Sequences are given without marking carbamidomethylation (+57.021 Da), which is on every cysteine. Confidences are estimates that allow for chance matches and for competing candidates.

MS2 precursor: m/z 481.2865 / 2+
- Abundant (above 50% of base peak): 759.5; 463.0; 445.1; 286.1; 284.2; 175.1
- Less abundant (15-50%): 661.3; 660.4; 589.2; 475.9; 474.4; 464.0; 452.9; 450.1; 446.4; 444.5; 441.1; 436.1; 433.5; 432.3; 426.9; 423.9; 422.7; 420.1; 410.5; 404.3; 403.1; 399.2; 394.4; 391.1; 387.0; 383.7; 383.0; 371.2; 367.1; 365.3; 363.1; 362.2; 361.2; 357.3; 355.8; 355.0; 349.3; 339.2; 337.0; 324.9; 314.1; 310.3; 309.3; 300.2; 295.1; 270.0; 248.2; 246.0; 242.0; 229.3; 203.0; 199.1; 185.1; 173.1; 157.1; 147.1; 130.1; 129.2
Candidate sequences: {"TTVADILTK": "99%"}
Modifications: none
Molecular formula: C42H76N10O15
Calculated monoisotopic mass: 960.5492 Da
Precursor mass error: +9.6 ppm
Bond coverage: 7 of 8
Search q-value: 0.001
Residues the ladder does not order: none
Marked peaks: 147.1 = y1, 248.2 = y2, 361.2 = y3, 474.4 = y4, 589.2 = y5, 295.1 = y5++, 660.4 = y6, 759.5 = y7, 203.0 = b2, 129.2 = y1-H2O, 185.1 = b2-H2O, 284.2 = b3-H2O, 175.1 = a2, 661.3 = y6 M+1

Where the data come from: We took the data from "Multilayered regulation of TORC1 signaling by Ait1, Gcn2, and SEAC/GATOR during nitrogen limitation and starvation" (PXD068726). Sample source (organism): Saccharomyces cerevisiae. Protease for the digest: trypsin. Instrument: Orbitrap Fusion Lumos. Fragment masses are of low resolution, good to about 0.5 m/z.